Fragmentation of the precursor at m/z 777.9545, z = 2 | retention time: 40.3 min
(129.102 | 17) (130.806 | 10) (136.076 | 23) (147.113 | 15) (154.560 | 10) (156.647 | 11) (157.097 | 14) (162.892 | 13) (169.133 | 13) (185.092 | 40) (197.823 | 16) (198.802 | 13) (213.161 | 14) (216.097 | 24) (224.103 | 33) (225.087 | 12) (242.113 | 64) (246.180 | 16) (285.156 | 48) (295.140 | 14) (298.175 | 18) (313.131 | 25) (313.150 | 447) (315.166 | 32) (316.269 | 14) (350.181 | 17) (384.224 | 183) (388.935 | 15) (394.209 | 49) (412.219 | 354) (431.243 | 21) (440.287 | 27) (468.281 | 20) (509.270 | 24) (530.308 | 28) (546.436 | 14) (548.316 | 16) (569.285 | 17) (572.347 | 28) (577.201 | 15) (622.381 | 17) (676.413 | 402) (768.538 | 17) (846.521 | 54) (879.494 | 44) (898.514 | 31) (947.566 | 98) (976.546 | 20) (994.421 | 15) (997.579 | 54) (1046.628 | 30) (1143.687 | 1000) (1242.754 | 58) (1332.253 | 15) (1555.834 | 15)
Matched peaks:
147.113,y1 +K
246.180,y2 +V
676.413,y6
846.521,y8 +GI
947.566,y9 +T
1046.628,y10 +V
1143.687,y11 +P
572.347,y11^2
1242.754,y12 +V
185.092,b2 +PS
242.113,b3 +G
313.150,b4 +A
412.219,b5 +V
509.270,b6 +P
879.494,b10
976.546,b11 +P
129.102,y1-18
224.103,b3-18
295.140,b4-18
394.209,b5-18
157.097,a2
285.156,a4
384.224,a5
216.097,int SGA
298.175,int PVT
315.166,int SGAV
431.243,int PPHV
468.281,int PVTGI
530.308,int PPHVV
Interpretation: PSGAVPVTGIPPHVVK - 99%
Modified residues: none
Chemical formula: C72H119N19O19
Precursor error: +1.0 ppm
Precursor neutral mass: 1553.894 Da
Cleavage: one end was not made by the enzyme

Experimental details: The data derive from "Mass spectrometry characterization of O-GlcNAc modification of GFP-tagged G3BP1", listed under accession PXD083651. Organisms in this study: Homo sapiens and Rattus norvegicus. Sample conditions: strain: H9c2; material: cardiomyoblast cells, GFP-Trap eluate gel band; genotype: overexpression of human EGFP-G3BP1 (adenovirus); dose: MOI 50; time: 24 h after transduction; medium: DMEM with 10% fetal bovine serum; extract: GFP-Trap pull-down, in-gel trypsin digest; fraction: gel bands a-b (~79 kDa doublet). The peptides come from proteins digested with trypsin. The instrument in this experiment was Orbitrap Fusion Lumos; ions were fragmented by HCD.